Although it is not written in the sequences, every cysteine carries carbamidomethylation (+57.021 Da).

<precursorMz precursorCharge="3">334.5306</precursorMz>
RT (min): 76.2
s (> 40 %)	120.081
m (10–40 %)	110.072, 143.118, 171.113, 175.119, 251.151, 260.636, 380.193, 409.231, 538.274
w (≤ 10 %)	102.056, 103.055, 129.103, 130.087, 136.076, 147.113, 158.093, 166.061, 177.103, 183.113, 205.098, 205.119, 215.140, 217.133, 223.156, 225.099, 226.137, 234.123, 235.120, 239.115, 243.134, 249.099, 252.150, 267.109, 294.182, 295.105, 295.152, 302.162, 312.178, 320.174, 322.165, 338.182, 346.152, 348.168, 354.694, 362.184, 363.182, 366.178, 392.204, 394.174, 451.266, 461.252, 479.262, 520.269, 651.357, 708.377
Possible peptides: unknown

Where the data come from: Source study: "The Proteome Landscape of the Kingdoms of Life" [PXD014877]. Experimental condition: organism: Gallus gallus; fraction: high-pH fraction 7. For digestion, trypsin was used. How were the spectra acquired? On Q Exactive, using HCD.